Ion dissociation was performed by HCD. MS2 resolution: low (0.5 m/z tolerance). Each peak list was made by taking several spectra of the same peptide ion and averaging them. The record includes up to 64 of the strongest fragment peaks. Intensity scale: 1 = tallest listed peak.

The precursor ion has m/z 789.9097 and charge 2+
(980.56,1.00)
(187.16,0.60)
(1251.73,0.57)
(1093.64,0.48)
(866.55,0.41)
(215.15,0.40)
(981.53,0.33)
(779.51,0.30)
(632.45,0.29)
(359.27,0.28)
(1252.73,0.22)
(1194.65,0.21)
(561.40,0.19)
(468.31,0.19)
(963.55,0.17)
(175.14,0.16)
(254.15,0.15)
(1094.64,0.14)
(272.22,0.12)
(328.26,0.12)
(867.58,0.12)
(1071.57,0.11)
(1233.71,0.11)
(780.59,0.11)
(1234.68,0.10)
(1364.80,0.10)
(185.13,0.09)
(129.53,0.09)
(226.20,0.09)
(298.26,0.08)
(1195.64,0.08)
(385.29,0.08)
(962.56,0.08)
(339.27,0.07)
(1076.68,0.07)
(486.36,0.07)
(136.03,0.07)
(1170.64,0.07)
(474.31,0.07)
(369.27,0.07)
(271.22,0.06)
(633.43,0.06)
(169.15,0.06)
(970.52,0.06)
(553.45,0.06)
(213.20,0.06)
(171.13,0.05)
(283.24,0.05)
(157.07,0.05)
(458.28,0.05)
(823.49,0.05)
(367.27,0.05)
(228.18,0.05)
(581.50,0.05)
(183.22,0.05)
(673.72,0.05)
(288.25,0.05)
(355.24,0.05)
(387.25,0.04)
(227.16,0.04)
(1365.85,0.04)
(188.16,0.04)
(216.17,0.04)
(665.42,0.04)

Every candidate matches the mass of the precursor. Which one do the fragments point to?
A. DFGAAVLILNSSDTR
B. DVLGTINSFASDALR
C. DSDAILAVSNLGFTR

Option B, DVLGTINSFASDALR. b and y ions matched in the spectrum: 2 for A, 17 for B and 1 for C.

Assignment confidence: confident
Labelled peaks:
175.14 → y1
288.25 → y2
359.27 → y3
474.31 → y4
561.40 → y5
632.45 → y6
779.51 → y7
866.55 → y8
980.56 → y9
1093.64 → y10
1194.65 → y11
1251.73 → y12
1364.80 → y13
215.15 → b2
328.26 → b3
385.29 → b4
486.36 → b5
271.22 → y2-NH3
962.56 → y9-H2O
963.55 → y9-NH3
1076.68 → y10-NH3
1233.71 → y12-H2O
367.27 → b4-H2O
468.31 → b5-H2O
581.50 → b6-H2O
187.16 → a2
458.28 → a5
633.43 → y6 isotope
780.59 → y7 isotope
867.58 → y8 isotope
981.53 → y9 isotope
1094.64 → y10 isotope
1195.64 → y11 isotope
1252.73 → y12 isotope
1365.85 → y13 isotope